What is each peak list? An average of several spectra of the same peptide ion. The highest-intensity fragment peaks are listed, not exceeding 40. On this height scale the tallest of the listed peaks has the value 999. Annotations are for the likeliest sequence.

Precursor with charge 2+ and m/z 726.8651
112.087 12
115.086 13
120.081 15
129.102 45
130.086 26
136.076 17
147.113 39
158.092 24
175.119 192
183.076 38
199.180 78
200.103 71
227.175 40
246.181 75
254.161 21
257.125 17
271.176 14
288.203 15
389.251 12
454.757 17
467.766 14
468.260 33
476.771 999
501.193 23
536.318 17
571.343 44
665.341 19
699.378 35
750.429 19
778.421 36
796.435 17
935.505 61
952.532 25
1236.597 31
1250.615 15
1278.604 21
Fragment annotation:
112.087	imm R-NH3
120.081	imm F
136.076	imm Y
158.092	y_1-NH3
175.119	y_1
183.076	b_2-NH3
200.103	b_2
254.161	PR internal
257.125	b_3
271.176	y_2-NH3
288.203	y_2
389.251	y_3
467.766	y_7-H2O++
468.260	y_7-NH3++
476.771	y_7++
501.193	b_5
536.318	y_4
665.341	PRYFT internal
699.378	y_5
778.421	PRYFTL internal
935.505	y_7-NH3
952.532	y_7
1236.597	y_10-NH3
1250.615	a_11
1278.604	b_11
Shortlist:
1. AQGEDPRYFTLR - 99%
Cleavages seen: 8 of 11
From protein: ATP phosphoribosyltransferase (hisG, P60757)
Taxon: Escherichia coli
Residues the ladder does not order: A1-Q2, E4-D5, P6-R7

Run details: Species: Escherichia coli. Fragmentation was carried out by HCD.